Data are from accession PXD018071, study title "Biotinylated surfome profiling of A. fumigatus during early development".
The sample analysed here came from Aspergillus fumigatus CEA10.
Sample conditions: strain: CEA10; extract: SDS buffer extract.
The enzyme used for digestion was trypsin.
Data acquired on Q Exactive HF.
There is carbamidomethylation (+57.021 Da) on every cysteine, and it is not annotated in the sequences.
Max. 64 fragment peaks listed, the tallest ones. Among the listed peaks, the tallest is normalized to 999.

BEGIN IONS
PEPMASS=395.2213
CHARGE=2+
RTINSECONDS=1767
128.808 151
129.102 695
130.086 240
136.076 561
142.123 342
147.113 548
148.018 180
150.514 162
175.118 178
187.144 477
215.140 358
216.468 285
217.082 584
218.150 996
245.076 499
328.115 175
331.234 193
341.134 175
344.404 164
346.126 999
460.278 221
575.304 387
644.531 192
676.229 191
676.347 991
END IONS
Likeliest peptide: ITDEIAK
Reliability: 99%
Other possibilities: none
Modifications: none
Precursor error: +0.1 ppm
Matched intensity: 74%
Ions assigned:
346.126  internal TDE
218.150  y(2)
676.347  y(6)
129.102  y(1)-H2O
217.082  internal TD
147.113  y(1)
245.076  internal DE
187.144  a(2)
575.304  y(5)
215.140  b(2)
130.086  y(1)-NH3
460.278  y(4)
331.234  y(3)
328.115  internal TDE-H2O